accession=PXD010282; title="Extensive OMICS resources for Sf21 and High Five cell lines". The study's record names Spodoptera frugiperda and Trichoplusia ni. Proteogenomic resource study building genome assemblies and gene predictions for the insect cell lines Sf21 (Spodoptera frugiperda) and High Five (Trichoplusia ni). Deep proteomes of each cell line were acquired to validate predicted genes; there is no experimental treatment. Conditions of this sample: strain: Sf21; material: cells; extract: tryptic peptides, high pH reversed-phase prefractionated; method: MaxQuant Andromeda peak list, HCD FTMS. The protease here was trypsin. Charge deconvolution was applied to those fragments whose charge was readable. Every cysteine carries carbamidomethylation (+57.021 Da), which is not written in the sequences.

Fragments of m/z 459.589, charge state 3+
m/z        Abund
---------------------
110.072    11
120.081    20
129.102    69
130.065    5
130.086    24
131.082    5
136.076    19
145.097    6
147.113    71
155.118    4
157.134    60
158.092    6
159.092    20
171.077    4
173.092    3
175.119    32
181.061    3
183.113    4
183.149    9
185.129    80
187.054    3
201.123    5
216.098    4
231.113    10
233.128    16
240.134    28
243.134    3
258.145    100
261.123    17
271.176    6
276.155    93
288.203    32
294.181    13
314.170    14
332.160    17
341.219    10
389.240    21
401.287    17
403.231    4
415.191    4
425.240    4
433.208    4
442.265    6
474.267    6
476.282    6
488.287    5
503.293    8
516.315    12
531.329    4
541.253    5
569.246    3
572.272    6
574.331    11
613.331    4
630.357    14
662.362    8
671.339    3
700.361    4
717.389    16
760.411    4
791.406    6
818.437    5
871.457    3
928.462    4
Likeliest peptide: KVPYATSNDLIR
Conf.: 99%
Competing matches: none in contention
Modified residues: none
Theoretical neutral mass: 1375.7460 Da
Backbone bonds with an ion: 8 of 11
Residues the ladder does not order: K1-Y4
Assignments: 136.076 [immonium Y], 158.092 [y1-NH3], 175.119 [y1], 271.176 [y2-NH3], 288.203 [y2], 401.287 [y3], 488.287 [b4], 516.315 [y4], 613.331 [y5-NH3], 630.357 [y5], 700.361 [y6-NH3], 717.389 [y6], 818.437 [y7], 871.457 [y8-H2O]